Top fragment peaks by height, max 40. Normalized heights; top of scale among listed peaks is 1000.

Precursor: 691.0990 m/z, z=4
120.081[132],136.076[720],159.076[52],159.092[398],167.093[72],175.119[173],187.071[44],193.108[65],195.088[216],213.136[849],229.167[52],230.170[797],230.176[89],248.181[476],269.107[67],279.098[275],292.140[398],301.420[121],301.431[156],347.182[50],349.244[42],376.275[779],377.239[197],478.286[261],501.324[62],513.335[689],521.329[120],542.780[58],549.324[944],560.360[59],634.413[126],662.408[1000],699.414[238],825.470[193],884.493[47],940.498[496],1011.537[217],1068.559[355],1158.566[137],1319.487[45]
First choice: (tmt)-FTAIYDAGIPGHMC(cam)NGQWHK(tmt), 99%
Monoisotopic mass: 2760.3670 Da; Error: -0.1 ppm; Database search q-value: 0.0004
Assignments: y1 376.28 | y2 513.34 | y3 699.41 | y5 884.49 | y7 1158.57 | b1 377.24 | b2 478.29 | b3 549.32 | b4 662.41 | b5 825.47 | b6 940.50 | b7 1011.54 | b8 1068.56 | a1 349.24 | a3 521.33 | a4 634.41 | internal-DA-CO 159.08 | internal-GH-CO 167.09 | internal-DA 187.07 | internal-GH 195.09 | internal-HM 269.11 | internal-YD 279.10 | internal-PGH 292.14 | F immonium 120.08 | Y immonium 136.08 | W immonium 159.09 | intact tag 230.17

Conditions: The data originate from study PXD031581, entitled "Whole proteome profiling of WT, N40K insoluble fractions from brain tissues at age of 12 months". The sample originates from Mus musculus. Sample details: run type: fraction series; material: hippocampus; time: 12 months of age; extract: RIPA-insoluble fraction (8 M urea, 2% SDS); tmt mix: wild type and N40K transgenic; fraction: 29. Proteolysis was carried out with trypsin. Fragment spectra were generated by HCD and measured on Q Exactive HF.